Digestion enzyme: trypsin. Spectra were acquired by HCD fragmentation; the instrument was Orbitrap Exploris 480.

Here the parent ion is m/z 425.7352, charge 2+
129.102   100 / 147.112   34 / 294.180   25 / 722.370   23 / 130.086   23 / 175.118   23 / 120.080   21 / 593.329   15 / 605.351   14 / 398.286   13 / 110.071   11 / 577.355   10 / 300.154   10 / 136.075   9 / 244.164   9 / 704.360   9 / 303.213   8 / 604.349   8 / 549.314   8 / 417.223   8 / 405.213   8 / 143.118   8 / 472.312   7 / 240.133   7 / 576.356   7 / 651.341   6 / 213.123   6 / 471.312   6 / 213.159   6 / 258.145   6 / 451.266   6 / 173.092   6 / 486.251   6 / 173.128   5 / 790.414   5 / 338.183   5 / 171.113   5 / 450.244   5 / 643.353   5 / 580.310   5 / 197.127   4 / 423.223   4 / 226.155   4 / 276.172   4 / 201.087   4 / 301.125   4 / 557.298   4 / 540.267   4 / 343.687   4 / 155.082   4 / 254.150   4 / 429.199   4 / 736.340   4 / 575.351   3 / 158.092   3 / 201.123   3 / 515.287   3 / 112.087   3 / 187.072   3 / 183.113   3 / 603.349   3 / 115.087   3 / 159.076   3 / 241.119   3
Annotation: 147.11: y1, 294.18: y2, 423.22: y3, 593.33: y5, 722.37: y6, 258.15: b2, 704.36: b6, 129.10: y1-H2O, 130.09: y1-NH3, 276.17: y2-H2O, 405.21: y3-H2O, 240.13: b2-H2O, 241.12: b2-NH3, 540.27: b5-NH3, 417.22: prec-NH3++, 300.15: internal-EGI, 429.20: internal-EGIE, 120.08: Imm-F
Match: KEGIEFK
P(correct): 99%
Runners-up: nothing close
Mods: none
Elemental formula: C39H63N9O12
Theoretical neutral mass: 849.4596 Da
Precursor mass error: -4.4 ppm
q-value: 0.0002
Residues the ladder does not order: G3-I4